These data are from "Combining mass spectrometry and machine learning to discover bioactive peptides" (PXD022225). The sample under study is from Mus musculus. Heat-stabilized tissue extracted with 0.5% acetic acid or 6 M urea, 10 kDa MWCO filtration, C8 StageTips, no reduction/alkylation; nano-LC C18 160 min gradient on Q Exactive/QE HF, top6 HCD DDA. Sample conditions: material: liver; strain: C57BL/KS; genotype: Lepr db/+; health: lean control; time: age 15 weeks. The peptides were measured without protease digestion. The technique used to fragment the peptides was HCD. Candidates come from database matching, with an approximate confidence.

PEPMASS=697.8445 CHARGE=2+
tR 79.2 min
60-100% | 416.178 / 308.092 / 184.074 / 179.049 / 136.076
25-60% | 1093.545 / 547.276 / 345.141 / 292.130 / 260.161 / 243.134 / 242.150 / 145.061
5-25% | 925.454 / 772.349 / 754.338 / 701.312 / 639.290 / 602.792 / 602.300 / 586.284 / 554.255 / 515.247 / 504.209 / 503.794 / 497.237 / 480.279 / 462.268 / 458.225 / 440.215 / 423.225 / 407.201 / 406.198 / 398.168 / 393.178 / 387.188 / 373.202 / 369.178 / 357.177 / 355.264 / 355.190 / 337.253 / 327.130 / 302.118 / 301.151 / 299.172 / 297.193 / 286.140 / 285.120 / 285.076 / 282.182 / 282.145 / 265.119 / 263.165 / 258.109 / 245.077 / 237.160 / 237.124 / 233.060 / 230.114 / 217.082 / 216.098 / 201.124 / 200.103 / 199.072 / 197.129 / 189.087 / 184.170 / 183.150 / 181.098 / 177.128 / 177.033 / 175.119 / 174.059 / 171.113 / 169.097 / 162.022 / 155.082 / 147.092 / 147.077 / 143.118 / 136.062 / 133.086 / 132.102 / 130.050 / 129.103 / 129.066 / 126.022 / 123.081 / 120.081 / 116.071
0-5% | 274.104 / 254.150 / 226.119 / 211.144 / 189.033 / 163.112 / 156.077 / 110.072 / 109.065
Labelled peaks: 132.102 [y1+], 260.161 [y2+], 423.225 [y3+], 217.082 [b2+], 345.141 [b3+], 416.178 [b4+], 515.247 [b5+], 586.284 [b6+], 701.312 [b7+], 772.349 [b8+], 242.150 [y2-H2O+], 243.134 [y2-NH3+], 406.198 [y3-NH3+], 199.072 [b2-H2O+], 327.130 [b3-H2O+], 398.168 [b4-H2O+], 497.237 [b5-H2O+], 754.338 [b8-H2O+], 189.087 [a2+], 258.109 [int. ADA], 286.140 [int. VAD], 299.172 [int. QAV], 301.151 [int. TQA], 357.177 [int. AVAD], 387.188 [int. DAVT], 393.178 [int. TYQ], 136.076 [imm. Y]
Top hit: DTQAVADAVTYQL (near certain, 99%)
Modifications: none
Formula: C60H95N15O23
Theoretical neutral mass: 1393.6725 Da
Share of listed intensity explained: 33%
Backbone bonds with an ion: 10 of 12
Taxon: Mus musculus